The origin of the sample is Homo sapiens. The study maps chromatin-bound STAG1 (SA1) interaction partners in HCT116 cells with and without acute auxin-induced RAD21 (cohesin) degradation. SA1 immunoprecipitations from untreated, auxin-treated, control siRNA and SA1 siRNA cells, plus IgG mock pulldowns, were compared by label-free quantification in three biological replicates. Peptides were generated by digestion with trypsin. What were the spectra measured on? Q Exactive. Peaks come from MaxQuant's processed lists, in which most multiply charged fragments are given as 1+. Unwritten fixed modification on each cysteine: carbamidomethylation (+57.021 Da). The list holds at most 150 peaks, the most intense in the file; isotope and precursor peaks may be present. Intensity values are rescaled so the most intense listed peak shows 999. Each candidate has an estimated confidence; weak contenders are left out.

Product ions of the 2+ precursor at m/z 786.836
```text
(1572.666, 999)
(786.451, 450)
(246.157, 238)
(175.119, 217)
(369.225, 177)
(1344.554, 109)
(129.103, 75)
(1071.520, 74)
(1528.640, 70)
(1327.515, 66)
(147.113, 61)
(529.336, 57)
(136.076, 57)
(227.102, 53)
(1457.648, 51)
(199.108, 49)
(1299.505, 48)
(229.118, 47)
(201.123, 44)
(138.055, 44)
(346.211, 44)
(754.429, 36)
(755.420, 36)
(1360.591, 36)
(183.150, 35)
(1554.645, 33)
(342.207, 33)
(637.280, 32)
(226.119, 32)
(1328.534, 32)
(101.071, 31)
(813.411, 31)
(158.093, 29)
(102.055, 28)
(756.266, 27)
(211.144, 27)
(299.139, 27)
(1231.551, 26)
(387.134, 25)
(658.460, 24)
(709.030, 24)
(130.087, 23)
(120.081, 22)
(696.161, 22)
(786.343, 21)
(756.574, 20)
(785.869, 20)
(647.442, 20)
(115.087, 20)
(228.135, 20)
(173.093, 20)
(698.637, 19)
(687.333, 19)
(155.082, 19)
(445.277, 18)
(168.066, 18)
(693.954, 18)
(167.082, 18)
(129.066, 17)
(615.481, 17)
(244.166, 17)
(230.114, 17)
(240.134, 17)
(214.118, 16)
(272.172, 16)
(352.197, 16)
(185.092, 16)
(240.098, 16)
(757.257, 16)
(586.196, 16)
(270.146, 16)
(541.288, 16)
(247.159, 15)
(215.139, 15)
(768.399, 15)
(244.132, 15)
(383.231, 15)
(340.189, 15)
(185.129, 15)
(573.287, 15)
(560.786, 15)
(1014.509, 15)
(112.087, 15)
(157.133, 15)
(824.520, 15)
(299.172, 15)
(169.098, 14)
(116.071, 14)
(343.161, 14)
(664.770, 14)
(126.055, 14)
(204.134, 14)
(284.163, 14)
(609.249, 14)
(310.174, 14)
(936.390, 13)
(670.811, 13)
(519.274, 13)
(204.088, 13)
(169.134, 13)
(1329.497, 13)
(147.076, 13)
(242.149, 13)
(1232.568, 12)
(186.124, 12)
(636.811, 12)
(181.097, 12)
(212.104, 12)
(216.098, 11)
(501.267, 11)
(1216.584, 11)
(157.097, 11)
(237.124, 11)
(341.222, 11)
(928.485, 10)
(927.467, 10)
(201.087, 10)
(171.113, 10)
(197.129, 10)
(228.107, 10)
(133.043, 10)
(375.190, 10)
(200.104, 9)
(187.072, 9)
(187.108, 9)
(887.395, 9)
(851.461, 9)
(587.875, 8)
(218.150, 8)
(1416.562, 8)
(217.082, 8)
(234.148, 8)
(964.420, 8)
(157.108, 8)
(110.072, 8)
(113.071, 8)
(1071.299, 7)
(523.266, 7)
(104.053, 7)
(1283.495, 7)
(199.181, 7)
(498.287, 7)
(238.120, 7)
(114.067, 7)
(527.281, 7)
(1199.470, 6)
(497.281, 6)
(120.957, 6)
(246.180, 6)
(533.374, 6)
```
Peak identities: none made
Hits: none found
Measured neutral mass: 1571.657 Da